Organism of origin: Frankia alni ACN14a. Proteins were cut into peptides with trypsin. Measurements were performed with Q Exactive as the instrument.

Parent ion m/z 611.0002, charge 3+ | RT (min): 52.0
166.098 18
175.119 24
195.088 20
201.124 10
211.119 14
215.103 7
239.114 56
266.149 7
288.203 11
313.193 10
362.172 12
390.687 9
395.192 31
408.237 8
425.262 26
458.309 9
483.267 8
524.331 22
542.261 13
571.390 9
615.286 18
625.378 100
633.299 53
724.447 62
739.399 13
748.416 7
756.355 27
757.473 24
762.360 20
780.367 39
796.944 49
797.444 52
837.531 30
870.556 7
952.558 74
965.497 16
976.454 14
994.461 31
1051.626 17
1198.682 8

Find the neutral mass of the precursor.
Taking the proton mass 1.00728 off the m/z and then multiplying by 3 gives 1829.979 Da.

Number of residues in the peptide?
Number of residues: 16.

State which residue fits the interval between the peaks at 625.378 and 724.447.
Taking the difference yields 99.069, in agreement with valine (V), residue mass 99.068.

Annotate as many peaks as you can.
175.119: y1
201.124: int VT
211.119: a2
215.103: int VD
239.114: b2
266.149: int PPA
288.203: y2
313.193: y5^2
362.172: int FVD
390.687: b7^2
395.192: int PPAE
408.237: y3-17
425.262: y3
524.331: y4
542.261: int PPAEF
615.286: b6-18
625.378: y5
633.299: b6
724.447: y6
748.416: y13^2
762.360: b7-18
780.367: b7
796.944: y14^2
797.444: y14^2 isotope
837.531: y7
952.558: y8
976.454: b9-18
994.461: b9
1051.626: y9

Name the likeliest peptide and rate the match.
HTPPAEFVDLVTVHLR (0.99)

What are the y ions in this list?
y1, y2, y3, y4, y5, y6, y7, y8, y9, y13 and y14.

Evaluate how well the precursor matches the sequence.
Calculated m/z: 611.0002; error: 0.0 ppm.

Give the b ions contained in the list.
b2, b6, b7 and b9.